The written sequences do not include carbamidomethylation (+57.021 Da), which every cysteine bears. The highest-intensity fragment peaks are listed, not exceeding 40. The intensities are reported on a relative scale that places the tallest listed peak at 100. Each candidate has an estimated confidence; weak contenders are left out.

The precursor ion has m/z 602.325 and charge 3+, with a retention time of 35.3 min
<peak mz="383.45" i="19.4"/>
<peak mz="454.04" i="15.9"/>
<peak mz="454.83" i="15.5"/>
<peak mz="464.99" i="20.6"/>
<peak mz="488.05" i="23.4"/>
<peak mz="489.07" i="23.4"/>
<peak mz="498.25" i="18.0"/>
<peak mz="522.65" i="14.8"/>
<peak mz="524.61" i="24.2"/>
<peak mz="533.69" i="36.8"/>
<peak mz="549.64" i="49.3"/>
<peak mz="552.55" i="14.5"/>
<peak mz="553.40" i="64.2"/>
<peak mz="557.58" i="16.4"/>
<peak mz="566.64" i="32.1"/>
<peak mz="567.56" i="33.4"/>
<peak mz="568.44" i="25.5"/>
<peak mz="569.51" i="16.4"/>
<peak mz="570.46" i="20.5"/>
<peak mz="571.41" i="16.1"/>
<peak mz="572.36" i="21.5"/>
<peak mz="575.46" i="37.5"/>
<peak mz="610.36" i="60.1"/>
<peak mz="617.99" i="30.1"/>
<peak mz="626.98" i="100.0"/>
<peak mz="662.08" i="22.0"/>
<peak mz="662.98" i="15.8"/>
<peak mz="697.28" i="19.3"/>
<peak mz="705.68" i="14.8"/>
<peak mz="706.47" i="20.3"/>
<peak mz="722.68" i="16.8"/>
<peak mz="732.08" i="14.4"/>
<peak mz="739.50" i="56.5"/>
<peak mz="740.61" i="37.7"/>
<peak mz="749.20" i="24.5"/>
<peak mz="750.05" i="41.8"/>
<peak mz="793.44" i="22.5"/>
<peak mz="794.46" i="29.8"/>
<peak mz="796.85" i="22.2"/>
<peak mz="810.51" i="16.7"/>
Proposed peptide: [Formyl]-LRGPAKGEASAEGPPLAR
P(correct): 30%
Lower-ranked matches: LRGPAK[Formyl]GEASAEGPPLAR 10%
Precursor neutral mass: 1803.953 Da
Identified fragments for the first candidate:
- 498.25: b10++
- 533.69: b11++
- 549.64: y11++
- 553.40: y5
- 610.36: y6
- 626.98: b13++
- 739.50: y7
- 793.44: y8-NH3
- 810.51: y8

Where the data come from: Species in the dataset: Mus musculus and Rattus norvegicus. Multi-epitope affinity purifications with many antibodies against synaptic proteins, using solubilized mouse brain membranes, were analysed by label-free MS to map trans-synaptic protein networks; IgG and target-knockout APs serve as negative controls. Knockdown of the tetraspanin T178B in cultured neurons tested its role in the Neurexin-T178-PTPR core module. Sample conditions: material: brain membrane fraction; treatment: affinity purification with anti-RTN4R; method: Orbitrap Elite, CID top10. The digest was prepared with trypsin. Fragment masses are of low resolution, good to about 0.5 m/z.